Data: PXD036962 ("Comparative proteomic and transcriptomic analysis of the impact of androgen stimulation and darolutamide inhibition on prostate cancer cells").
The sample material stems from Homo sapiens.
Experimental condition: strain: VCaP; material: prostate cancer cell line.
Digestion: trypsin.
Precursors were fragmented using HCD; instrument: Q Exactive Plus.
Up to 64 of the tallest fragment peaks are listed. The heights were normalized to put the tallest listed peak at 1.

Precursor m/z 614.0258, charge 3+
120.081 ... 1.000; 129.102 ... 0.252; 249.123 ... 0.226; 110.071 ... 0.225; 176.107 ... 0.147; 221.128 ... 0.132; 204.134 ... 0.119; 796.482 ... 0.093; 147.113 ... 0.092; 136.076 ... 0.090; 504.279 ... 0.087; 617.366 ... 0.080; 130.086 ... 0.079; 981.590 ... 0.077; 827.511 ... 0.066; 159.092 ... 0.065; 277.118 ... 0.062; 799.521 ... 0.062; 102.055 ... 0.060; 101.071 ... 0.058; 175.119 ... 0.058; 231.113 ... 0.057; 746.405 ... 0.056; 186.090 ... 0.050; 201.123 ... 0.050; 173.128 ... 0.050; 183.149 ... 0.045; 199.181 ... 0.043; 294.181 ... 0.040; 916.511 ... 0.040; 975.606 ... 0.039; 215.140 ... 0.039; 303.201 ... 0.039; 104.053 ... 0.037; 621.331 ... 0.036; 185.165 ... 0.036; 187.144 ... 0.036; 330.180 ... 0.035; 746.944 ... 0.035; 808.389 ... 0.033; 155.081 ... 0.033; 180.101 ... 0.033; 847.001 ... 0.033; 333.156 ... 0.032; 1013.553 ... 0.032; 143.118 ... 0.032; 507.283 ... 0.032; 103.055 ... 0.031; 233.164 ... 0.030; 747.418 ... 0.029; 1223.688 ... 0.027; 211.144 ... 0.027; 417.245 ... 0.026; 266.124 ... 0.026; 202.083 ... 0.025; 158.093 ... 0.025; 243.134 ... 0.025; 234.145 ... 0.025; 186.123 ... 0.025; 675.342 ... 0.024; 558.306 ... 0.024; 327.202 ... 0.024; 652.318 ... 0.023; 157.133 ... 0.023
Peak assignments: y1 = 147.113, y2 = 204.134, y3 = 303.201, y4 = 417.245, y5 = 504.279, y7 = 746.405, y9 = 916.511, y10 = 1013.553, y10^2+ = 507.283, y12 = 1223.688, y14^2+ = 746.944, y15^2+ = 796.482, y16^2+ = 847.001, b2 = 249.123, b5 = 617.366, b7 = 827.511, b9 = 981.590, y1-H2O = 129.102, y1-NH3 = 130.086, y2-H2O = 186.123, b2-H2O = 231.113, b3-H2O = 330.180, a2 = 221.128, a7 = 799.521, int PG = 155.081, int TV-CO = 173.128, int PL-CO = 183.149, int TV = 201.123, int SN = 202.083, int PL = 211.144, int LE-CO = 215.140, int LE = 243.134, imm(E) = 102.055, imm(F) = 120.081
Sequence: FTVIRPLPGLELSNVGK
Conf.: firm, 99%
Mods: none
Calculated mass: 1839.0618 Da
Precursor mass error: -3.4 ppm
Bond coverage: 13 of 16
Order not fixed by the main ion series: I4-R5, P6-L7, E11-L12